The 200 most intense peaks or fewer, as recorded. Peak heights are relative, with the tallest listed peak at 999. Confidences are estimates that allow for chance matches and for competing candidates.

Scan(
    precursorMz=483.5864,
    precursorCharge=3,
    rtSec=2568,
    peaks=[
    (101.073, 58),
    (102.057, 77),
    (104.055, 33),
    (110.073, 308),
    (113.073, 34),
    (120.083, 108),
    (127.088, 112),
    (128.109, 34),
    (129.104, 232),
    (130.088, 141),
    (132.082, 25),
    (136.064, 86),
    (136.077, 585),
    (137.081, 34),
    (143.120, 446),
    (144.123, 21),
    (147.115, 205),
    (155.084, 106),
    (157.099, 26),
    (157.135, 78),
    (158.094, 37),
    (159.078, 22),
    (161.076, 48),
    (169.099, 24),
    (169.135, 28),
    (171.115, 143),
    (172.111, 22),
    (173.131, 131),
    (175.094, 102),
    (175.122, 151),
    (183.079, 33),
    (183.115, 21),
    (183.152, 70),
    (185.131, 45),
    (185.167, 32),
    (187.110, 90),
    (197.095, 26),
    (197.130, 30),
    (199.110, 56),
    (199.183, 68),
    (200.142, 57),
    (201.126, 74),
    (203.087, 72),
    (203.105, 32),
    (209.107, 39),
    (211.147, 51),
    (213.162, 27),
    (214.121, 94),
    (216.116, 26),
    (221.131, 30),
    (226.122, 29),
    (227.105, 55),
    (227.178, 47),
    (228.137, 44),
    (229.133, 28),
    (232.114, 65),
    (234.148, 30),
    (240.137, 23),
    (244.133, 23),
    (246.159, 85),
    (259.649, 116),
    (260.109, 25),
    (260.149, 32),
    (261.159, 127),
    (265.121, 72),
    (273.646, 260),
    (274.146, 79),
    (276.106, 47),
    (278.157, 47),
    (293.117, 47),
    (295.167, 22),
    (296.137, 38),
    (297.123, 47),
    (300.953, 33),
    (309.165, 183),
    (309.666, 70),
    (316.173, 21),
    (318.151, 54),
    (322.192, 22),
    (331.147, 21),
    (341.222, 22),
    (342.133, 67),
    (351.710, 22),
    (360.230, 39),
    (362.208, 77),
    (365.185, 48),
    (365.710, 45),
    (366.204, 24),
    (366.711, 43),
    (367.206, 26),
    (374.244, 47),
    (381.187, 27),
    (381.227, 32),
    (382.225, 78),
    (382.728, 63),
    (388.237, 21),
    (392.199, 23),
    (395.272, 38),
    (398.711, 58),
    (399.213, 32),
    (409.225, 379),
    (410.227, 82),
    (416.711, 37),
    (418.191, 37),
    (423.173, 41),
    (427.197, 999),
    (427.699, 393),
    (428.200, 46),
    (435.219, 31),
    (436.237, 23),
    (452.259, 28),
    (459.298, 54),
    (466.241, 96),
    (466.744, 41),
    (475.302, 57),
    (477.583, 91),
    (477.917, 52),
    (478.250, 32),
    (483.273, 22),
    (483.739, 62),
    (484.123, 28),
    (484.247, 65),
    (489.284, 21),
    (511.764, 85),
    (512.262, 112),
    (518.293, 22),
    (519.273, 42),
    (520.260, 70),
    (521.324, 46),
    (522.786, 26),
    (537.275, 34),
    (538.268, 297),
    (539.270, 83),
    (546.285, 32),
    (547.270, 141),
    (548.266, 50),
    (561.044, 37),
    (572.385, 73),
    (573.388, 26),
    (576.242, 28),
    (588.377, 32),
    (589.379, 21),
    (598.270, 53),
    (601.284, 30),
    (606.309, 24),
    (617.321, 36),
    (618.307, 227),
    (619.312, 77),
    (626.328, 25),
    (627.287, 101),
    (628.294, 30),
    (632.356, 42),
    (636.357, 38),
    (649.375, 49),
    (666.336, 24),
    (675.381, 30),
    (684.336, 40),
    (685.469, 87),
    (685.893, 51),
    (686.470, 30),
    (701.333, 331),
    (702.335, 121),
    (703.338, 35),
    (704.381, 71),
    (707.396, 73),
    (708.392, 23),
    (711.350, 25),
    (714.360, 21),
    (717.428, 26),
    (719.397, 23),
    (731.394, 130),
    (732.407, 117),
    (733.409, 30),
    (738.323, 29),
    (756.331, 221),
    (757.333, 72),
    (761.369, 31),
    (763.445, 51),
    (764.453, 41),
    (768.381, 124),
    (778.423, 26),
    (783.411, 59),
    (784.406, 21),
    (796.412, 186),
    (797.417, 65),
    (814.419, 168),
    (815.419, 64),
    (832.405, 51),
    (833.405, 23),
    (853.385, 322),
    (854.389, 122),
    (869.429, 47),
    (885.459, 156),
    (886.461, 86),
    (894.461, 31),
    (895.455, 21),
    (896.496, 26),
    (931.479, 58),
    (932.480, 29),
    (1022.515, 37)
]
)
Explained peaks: y1 = 175.12 | y2 = 246.16 | y3 = 409.23 | y4 = 538.27 | y5 = 701.33 | y6 = 814.42 | y7 = 885.46 | y8 = 1022.52 | y8(2+) = 511.76 | y1-NH3 = 158.09 | y2-NH3 = 229.13 | y3-NH3 = 392.20 | y4-H2O = 520.26 | y6-H2O = 796.41 | y6-H2O(2+) = 398.71 | b2-NH3 = 183.08 | b3-H2O = 296.14 | b3-NH3 = 297.12 | b5-H2O = 546.29 | b5-NH3 = 547.27 | b5-H2O(2+) = 273.65 | b6-H2O = 617.32 | b6-NH3 = 618.31 | b6-H2O(2+) = 309.17 | b7-NH3 = 731.39 | b7-H2O(2+) = 365.71 | b8-NH3 = 894.46 | a1 = 101.07 | a2 = 172.11 | parent-H2O(3+) = 477.58 | int LHA = 322.19 | int ANLH = 436.24 | Imm-E = 102.06 | Imm-H = 110.07 | Imm-Y = 136.08 | Imm-Y isotope = 137.08 | b5-H2O(2+) isotope = 274.15 | b6-H2O(2+) isotope = 309.67 | y6-H2O(2+) isotope = 399.21 | y3 isotope = 410.23 | parent-H2O(3+) isotope = 477.92 | parent-H2O(3+) 2nd isotope = 478.25 | y4 isotope = 539.27 | b6-NH3 isotope = 619.31 | y5 isotope = 702.34 | y5 2nd isotope = 703.34 | y6-H2O isotope = 797.42 | y6 isotope = 815.42 | y7 isotope = 886.46
Ranked matches:
* QANLHALYEYAR, 99%
Modifications: none | Theoretical neutral mass: 1447.7208 Da | Share of listed intensity explained: 35% | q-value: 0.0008 | Measured neutral mass: 1447.737 Da | Order taken from the database: Q1-L4
Another precursor seems to contribute: LPEDFSMK, charge 2, m/z 483.74; its peaks: y1 = 147.12 | b2 = 211.15 | y2 = 278.16 | y4 = 512.26 | y5 = 627.29 | y6 = 756.33 | y7 = 853.39

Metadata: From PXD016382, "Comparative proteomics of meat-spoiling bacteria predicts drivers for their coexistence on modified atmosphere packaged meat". The proteins had been digested by trypsin. Instrument used: Q Exactive HF-X. Fragmentation used: HCD.